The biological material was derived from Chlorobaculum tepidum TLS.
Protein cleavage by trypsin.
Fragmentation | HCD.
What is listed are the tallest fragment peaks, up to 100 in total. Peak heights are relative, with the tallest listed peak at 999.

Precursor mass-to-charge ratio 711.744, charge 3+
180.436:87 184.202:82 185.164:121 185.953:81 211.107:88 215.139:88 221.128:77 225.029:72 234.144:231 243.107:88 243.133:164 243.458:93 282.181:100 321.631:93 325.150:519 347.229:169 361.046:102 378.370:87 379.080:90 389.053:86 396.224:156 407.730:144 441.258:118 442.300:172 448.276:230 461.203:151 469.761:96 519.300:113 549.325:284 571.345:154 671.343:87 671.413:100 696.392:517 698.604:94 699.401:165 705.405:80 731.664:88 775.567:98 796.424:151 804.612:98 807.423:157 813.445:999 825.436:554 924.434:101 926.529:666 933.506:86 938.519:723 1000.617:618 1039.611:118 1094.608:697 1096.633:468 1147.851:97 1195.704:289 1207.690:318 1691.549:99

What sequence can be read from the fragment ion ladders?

The neutral mass is 2132.210 Da for the 3+ precursor at m/z 711.744.

y ladder as read from the C-terminus, with water plus a proton (19.018) as the base:
y2 234.144: +215.126 = a gap consistent with K + S
y3 347.229: +113.085 = L/I
y4 448.276: +101.047 = T
y5 549.325: +101.049 = T
y6 696.392: +147.067 = F
y7 825.436: +129.044 = E
y8 938.519: +113.083 = L/I
y ion 1094.608: +156.089 = a gap consistent with R, or G + V
y ion 1207.690: +113.082 = L/I
Gap between the last y ion and the whole peptide (MH+): 925.53 = an open gap

For the b series, read from the N-terminus and start from a proton (1.007):
b ion 442.300: +441.293 = an open gap
b ion 571.345: +129.045 = E
b ion 699.401: +128.056 = Q
b ion 813.445: +114.044 = N
b ion 926.529: +113.084 = L/I
b ion 1039.611: +113.082 = L/I
b ion 1096.633: +57.022 = G
b ion 1195.704: +99.071 = V

Reading, N- to C-terminus: <441.293>EQNLLGVLEFTTL<215.126> (unresolved stretches are given as masses). Each L may be isoleucine.

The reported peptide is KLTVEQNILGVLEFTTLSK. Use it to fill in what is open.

The gap of 441.293 is KLTV, calculated 441.295.
The gap of 215.126 is SK, calculated 215.127.
Total: 2132.209 Da calculated, 2132.210 Da from the precursor.

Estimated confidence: 0.99
Explained peaks:
* 215.139 = internal-LT
* 234.144 = y2
* 243.107 = internal-QN
* 243.133 = internal-LE
* 347.229 = y3
* 442.300 = b4
* 448.276 = y4
* 469.761 = y8++
* 519.300 = y9++
* 549.325 = y5
* 571.345 = b5
* 696.392 = y6
* 699.401 = b6
* 796.424 = b7-NH3
* 807.423 = y7-H2O
* 813.445 = b7
* 825.436 = y7
* 926.529 = b8
* 938.519 = y8
* 1039.611 = b9
* 1094.608 = y10
* 1096.633 = b10
* 1195.704 = b11
* 1207.690 = y11